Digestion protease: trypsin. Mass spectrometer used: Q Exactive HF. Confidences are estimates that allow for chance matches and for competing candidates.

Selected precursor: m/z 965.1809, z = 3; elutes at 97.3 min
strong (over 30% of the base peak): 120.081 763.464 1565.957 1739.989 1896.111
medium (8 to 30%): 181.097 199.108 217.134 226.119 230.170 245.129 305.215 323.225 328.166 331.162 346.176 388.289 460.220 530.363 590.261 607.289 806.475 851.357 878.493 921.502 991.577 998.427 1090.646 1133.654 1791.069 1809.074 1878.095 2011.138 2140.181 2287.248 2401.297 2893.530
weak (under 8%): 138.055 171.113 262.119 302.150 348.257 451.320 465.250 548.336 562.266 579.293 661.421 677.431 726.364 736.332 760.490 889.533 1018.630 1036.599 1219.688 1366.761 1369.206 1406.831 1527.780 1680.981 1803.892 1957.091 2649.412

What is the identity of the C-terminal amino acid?
S, serine.

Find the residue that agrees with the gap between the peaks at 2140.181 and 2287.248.
A difference of 147.067 is observed; it matches phenylalanine (F), residue mass 147.068.

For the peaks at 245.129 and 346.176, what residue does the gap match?
Gap: 101.047 | Match: threonine (T) | Residue mass: 101.048

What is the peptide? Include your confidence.
FPTFNFEDPK(tmtpro)FEVLDK(tmtpro)PQS (firm, 99%)

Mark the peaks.
immonium F = 120.081 | internal PT-28 = 171.113 | internal PT-18 = 181.097 | internal PT = 199.108 | a2 = 217.134 | internal PQ = 226.119 | b2 = 245.129 | internal FN = 262.119 | cleaved tag = 305.215 | b3-18 = 328.166 | y3 = 331.162 | b3 = 346.176 | internal PTFN = 460.220 | internal PK(tmtpro) = 530.363 | internal DK(tmtpro) = 548.336 | a5 = 579.293 | b5-17 = 590.261 | b5 = 607.289 | internal LDK(tmtpro) = 661.421 | internal PK(tmtpro)F = 677.431 | internal PTFNFE = 736.332 | internal VLDK(tmtpro) = 760.490 | y4 = 763.464 | internal PK(tmtpro)FE = 806.475 | y5 = 878.493 | y6 = 991.577 | b8 = 998.427 | internal PK(tmtpro)FEVL = 1018.630 | y7 = 1090.646 | y8 = 1219.688 | y9 = 1366.761 | b10 = 1527.780 | b12 = 1803.892 | y11-18 = 1878.095 | y11 = 1896.111 | y12 = 2011.138 | y13 = 2140.181 | y14 = 2287.248 | y15 = 2401.297 | y17 = 2649.412 | precursor = 2893.530

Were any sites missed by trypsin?
1 in total, after K10.

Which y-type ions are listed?
y3, y4, y5, y6, y7, y8, y9, y11, y12, y13, y14, y15 and y17.